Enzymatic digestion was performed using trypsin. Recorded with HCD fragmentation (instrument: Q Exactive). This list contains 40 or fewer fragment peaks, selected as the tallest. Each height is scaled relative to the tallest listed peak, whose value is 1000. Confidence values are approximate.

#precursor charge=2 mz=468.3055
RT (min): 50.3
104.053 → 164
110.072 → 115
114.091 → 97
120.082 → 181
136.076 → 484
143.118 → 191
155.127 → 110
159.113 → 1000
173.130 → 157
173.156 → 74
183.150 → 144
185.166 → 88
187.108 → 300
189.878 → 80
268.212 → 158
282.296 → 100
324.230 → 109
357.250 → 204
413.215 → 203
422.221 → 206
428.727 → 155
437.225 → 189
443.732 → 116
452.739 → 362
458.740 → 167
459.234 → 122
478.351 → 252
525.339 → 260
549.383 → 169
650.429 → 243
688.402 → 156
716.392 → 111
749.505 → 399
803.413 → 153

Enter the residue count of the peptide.
It has 9 residues.

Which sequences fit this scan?
SVVTAPIIK[Label:13C(6)15N(2)] (99%)

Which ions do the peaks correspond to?
  155.127 y1+
  159.113 a2+
  187.108 b2+
  268.212 y2+
  324.230 int. PII
  478.351 y4+
  549.383 y5+
  650.429 y6+
  749.505 y7+

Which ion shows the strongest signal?
The annotation at m/z 159.113 is a2+, which stands for the first 2 residues (SV), charge 1+, minus CO.

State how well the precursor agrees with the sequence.
Taking 468.3044 as the calculated m/z, the error equals +2.3 ppm.

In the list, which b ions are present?
b2.